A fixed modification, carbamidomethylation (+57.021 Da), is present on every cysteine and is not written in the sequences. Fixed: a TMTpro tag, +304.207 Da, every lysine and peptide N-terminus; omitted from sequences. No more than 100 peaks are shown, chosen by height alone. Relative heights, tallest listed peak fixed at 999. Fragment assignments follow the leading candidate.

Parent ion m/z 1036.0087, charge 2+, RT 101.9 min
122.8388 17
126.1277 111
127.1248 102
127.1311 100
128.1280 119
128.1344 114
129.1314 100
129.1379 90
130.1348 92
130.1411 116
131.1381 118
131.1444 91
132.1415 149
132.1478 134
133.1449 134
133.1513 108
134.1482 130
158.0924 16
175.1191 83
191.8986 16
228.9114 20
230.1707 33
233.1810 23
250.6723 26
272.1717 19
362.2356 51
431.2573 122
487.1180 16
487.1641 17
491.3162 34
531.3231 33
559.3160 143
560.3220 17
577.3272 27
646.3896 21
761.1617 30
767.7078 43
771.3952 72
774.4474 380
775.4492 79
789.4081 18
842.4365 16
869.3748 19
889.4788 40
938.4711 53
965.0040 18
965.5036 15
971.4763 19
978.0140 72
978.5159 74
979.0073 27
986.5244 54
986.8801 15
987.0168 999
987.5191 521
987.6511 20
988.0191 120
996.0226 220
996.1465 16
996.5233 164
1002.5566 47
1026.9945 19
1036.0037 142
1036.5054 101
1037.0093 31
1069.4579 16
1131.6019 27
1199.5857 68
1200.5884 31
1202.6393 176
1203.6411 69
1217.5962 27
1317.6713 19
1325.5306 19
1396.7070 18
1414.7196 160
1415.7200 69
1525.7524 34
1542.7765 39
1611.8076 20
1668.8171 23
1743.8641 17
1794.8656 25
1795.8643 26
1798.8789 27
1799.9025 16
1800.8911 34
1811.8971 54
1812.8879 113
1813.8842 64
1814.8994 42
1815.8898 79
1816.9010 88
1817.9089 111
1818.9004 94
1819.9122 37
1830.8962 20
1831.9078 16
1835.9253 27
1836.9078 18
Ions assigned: y1 at 175.12 | y6 at 646.39 | y8 at 774.45 | y9 at 889.48 | y10 at 1002.56 | y11 at 1131.60 | y12 at 1202.64 | y13 at 1317.67 | y14 at 1414.72 | y15 at 1542.78 | b1 at 362.24 | b5 at 869.37 | b7 at 1069.46 | y1-NH3 at 158.09 | y14-H2O at 1396.71 | y15-NH3 at 1525.75 | y16-H3PO4 at 1611.81 | b2-H3PO4 at 431.26 | b3-H3PO4 at 559.32 | b5-H3PO4 at 771.40 | b6-H3PO4 at 842.44 | b7-H3PO4 at 971.48 | b9-H3PO4 at 1199.59 | precursor-H3PO4^2+ at 987.02 | precursor-H2O^2+ at 1026.99 | precursor^2+ at 1036.00 | reporter ion at 126.13 | reporter ion at 127.12 | reporter ion at 127.13 | reporter ion at 128.13 | reporter ion at 128.13 | reporter ion at 129.13 | reporter ion at 129.14 | reporter ion at 130.13 | reporter ion at 130.14 | reporter ion at 131.14 | reporter ion at 131.14 | reporter ion at 132.14 | reporter ion at 132.15 | reporter ion at 133.14 | reporter ion at 133.15 | reporter ion at 134.15 | b3-H3PO4 13C at 560.32 | y8 13C at 775.45 | precursor-H3PO4^2+ 13C at 987.52 | precursor-H3PO4^2+ 13C2 at 988.02 | precursor^2+ 13C at 1036.51 | precursor^2+ 13C2 at 1037.01 | b9-H3PO4 13C at 1200.59 | y12 13C at 1203.64 | y14 13C at 1415.72
Proposed sequence: GS(+79.97)QPDAELDGAGTSLLR
Assignment confidence: confident, 99%
Elemental formula: C77[13C]7H141N22[15N]2O34P
Precursor error: +3.5 ppm
Bonds covered: 11 of 16
Taxon: Mus musculus
Precursor neutral mass: 2070.003 Da

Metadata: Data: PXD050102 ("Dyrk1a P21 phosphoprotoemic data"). Sample from Mus musculus. Sample conditions: material: whole brain; time: postnatal day 21; extract: phosphopeptide immunoaffinity enrichment. Proteolysis was carried out with trypsin. Instrument used: Orbitrap Fusion. Fragmentation used: HCD.